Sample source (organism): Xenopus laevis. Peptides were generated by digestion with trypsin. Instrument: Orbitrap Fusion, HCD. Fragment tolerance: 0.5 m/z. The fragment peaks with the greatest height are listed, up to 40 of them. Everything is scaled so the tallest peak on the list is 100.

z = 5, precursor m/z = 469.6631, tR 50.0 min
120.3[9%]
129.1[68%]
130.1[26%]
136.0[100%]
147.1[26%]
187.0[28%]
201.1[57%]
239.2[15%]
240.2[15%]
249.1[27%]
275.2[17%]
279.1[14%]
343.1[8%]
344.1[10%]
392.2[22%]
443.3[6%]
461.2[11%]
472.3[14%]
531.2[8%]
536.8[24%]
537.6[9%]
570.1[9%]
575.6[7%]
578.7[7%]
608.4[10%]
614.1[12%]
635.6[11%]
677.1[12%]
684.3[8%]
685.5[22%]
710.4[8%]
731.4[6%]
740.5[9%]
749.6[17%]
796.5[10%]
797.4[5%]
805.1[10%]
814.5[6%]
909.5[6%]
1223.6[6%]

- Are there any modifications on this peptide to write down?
  No reportable modification.

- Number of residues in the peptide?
  Peptide length = 20 residues.

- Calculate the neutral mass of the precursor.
  With 1.00728 as the proton mass, (m/z − 1.00728) × 5 = 2343.279 Da.

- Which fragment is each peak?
  y(1)-H2O 129.1
imm. Y 136.0
y(1) 147.1
a(2) 249.1
y(2) 275.2
b(3) 392.2
y(4)-H2O 443.3
y(4) 461.2
y(15)³⁺ 575.6
y(10)²⁺ 578.7
y(16)³⁺ 614.1
y(12)²⁺ 685.5
y(13)-H2O²⁺ 740.5
y(13)²⁺ or b(13)-H2O²⁺ 749.6

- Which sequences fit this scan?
  LYDIDVQKVNTLIRPDGEKK (confidence 0.99)